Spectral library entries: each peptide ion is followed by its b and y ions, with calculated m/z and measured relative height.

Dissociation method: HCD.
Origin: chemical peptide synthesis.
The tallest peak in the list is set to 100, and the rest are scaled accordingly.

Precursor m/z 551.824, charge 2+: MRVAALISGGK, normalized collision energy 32
[147.113 43](y1)  [204.134 50](y2)  [261.156 62](y3)  [288.149 10](b2)  [321.691 4](b6++)
[348.188 100](y4)  [378.233 3](b7++)  [387.217 2](b3)  [421.749 4](b8++)  [450.260 1](b9++)
[458.254 4](b4)  [461.272 21](y5)  [486.303 4](y10++)  [529.292 22](b5)  [574.356 8](y6)
[642.376 89](b6)  [645.393 7](y7)  [716.430 12](y8)  [755.460 73](b7)  [815.499 24](y9)
[842.492 31](b8)  [899.513 32](b9)  [956.535 37](b10)

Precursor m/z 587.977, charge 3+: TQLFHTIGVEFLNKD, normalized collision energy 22
[134.045 10](y1)  [230.114 52](b2)  [262.140 6](y2)  [318.671 7](y5++)  [343.198 8](b3)
[364.690 11](b6++)  [376.183 15](y3)  [383.193 9](y6++)  [421.232 10](b7++)  [432.727 4](y7++)
[449.743 8](b8++)  [461.237 4](y8++)  [489.267 17](y4)  [490.266 6](b4)  [499.277 9](b9++)
[563.798 28](b10++)  [568.303 3](y10++)  [636.335 29](y5)  [636.833 10](y11++)  [637.332 23](b11++)
[693.874 2](b12++)  [710.367 20](y12++)  [728.373 5](b6)  [765.378 28](y6)  [766.909 100](y13++)
[830.938 6](y14++)  [841.457 5](b7)  [864.446 5](y7)  [898.478 15](b8)  [921.468 24](y8)
[997.547 9](b9)  [1034.552 4](y9)  [1126.589 7](b10)

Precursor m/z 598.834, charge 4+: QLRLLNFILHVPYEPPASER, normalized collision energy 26
[175.119 2](y1)  [280.145 11](y5++)  [328.672 100](y6++)  [391.194 3](y3)  [443.269 2](b7++)
[449.947 1](b11+++)  [462.231 9](y4)  [482.298 2](b12+++)  [499.811 2](b8++)  [523.251 6](y9++)
[559.283 60](y5)  [579.666 3](b14+++)  [624.419 1](b5)  [624.882 23](b10++)  [656.336 40](y6)
[674.417 48](b11++)  [722.943 4](b12++)  [738.462 3](b6)  [754.399 1](y13++)  [785.379 3](y7)
[804.475 21](b13++)  [868.996 62](b14++)  [885.531 3](b7)  [998.615 2](b8)  [1045.495 4](y9)
[1111.699 4](b9)  [1248.758 2](b10)  [1347.826 6](b11)

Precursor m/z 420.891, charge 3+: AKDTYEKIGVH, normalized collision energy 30
[156.077 100](y1)  [200.139 10](b2)  [255.145 8](y2)  [277.176 6](y5++)  [312.167 40](y3)
[315.166 9](b3)  [423.229 16](y7++)  [425.251 32](y4)  [473.753 17](y8++)  [531.267 60](y9++)
[553.346 25](y5)  [595.314 33](y10++)  [682.388 21](y6)  [708.320 7](b6)  [845.452 14](y7)

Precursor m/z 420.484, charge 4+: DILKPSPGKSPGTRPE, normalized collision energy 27
[148.060 4](y1)  [229.118 10](b2)  [245.113 1](y2)  [328.672 11](y6++)  [342.517 8](y10+++)
[372.188 4](y7++)  [401.214 1](y3)  [403.879 11](y12+++)  [446.577 9](y13+++)  [464.746 4](y9++)
[478.940 1](b14+++)  [484.272 16](y14+++)  [502.262 3](y4)  [513.272 55](y10++)  [521.967 2](y15+++)
[556.788 9](y11++)  [559.283 3](y5)  [605.315 100](y12++)  [654.382 1](b6)  [656.336 14](y6)
[743.368 8](y7)  [1025.537 3](y10)

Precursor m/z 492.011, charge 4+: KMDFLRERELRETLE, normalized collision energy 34
[148.060 15](y1)  [261.145 2](y2)  [444.241 2](y10+++)  [492.270 8](b11+++)  [523.285 2](y8++)
[530.958 27](y12+++)  [569.300 16](y13+++)  [587.807 1](y9++)  [612.981 100](y14+++)

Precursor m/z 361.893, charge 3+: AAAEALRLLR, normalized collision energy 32
[143.081 27](b2)  [175.119 34](y1)  [279.198 2](y4++)  [288.203 6](y2)  [335.740 3](y5++)
[343.161 2](b4)  [371.258 39](y6++)  [401.287 12](y3)  [435.780 23](y7++)  [471.298 100](y8++)
[506.817 56](y9++)  [741.509 1](y6)

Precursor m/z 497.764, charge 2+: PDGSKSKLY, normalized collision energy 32
[182.081 67](y1)  [213.087 63](b2)  [270.108 16](b3)  [295.165 39](y2)  [350.685 20](b7++)
[357.140 14](b4)  [391.724 27](y7++)  [407.227 100](b8++)  [423.260 9](y3)  [449.237 36](y8++)
[485.235 16](b5)  [510.292 18](y4)  [572.267 8](b6)  [638.387 13](y5)  [700.362 31](b7)
[725.419 10](y6)  [782.441 61](y7)  [813.446 19](b8)  [897.468 86](y8)

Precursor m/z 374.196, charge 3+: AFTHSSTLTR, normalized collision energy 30
[175.119 19](y1)  [219.113 6](b2)  [276.167 21](y2)  [389.251 18](y3)  [401.214 52](y7++)
[451.738 19](y8++)  [490.298 14](y4)  [525.272 9](y9++)  [577.330 30](y5)  [664.362 100](y6)
[801.421 14](y7)

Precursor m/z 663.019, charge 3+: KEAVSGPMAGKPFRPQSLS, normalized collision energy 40
[106.050 7](y1)  [219.134 4](y2)  [258.145 9](b2)  [329.182 5](b3)  [428.250 5](b4)
[531.277 11](y5)  [572.304 25](b6)  [669.357 2](b7)  [687.378 5](y6)  [708.377 4](y13++)
[780.404 4](y15++)  [800.397 5](b8)  [834.447 7](y7)  [871.434 4](b9)  [928.456 2](b10)
[931.500 100](y8)  [1059.595 5](y9)  [1116.616 21](y10)  [1187.653 12](y11)  [1318.694 4](y12)
[1415.746 2](y13)

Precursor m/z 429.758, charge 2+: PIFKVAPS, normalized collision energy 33
[203.103 100](y2)  [211.144 31](b2)  [274.140 18](y3)  [328.710 2](b6++)  [358.213 13](b3)
[373.208 2](y4)  [377.237 2](b7++)  [486.307 10](b4)  [501.303 9](y5)  [585.376 9](b5)
[648.372 28](y6)  [656.413 15](b6)  [761.456 6](y7)

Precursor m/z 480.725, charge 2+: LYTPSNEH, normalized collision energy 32
[156.077 38](y1)  [277.155 43](b2)  [285.119 15](y2)  [292.127 32](y5++)  [342.651 9](y6++)
[378.202 7](b3)  [399.162 16](y3)  [486.194 28](y4)  [583.247 100](y5)  [684.295 55](y6)
[847.358 7](y7)

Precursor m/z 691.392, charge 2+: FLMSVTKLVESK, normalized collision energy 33
[147.113 12](y1)  [234.145 45](y2)  [261.160 100](b2)  [363.187 15](y3)  [392.200 8](b3)
[402.745 2](y7++)  [452.279 4](y8++)  [462.256 14](y4)  [479.232 6](b4)  [495.795 20](y9++)
[561.315 55](y10++)  [575.340 23](y5)  [578.301 3](b5)  [617.857 23](y11++)  [679.348 2](b6)
[703.435 17](y6)  [804.483 52](y7)  [807.443 2](b7)  [903.551 25](y8)  [920.527 9](b8)
[990.583 71](y9)  [1019.596 6](b9)  [1121.623 82](y10)  [1148.638 8](b10)  [1234.708 4](y11)

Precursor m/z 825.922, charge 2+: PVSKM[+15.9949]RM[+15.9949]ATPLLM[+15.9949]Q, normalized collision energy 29
[147.076 16](y1)  [197.128 17](b2)  [284.160 9](b3)  [294.112 100](y2)  [407.196 34](y3)
[412.255 6](b4)  [517.760 9](b9++)  [520.280 5](y4)  [559.291 2](b5)  [566.286 6](b10++)
[617.333 98](y5)  [622.828 43](b11++)  [679.370 67](b12++)  [684.346 5](y11++)  [715.392 3](b6)
[718.380 10](y6)  [727.862 17](y12++)  [752.888 66](b13++)  [777.396 2](y13++)  [789.417 1](y7)
[862.427 2](b7)  [933.464 9](b8)  [1034.512 47](b9)  [1092.554 2](y9)  [1239.589 3](y10)
[1244.649 30](b11)  [1357.733 32](b12)  [1454.716 3](y12)  [1504.768 3](b13)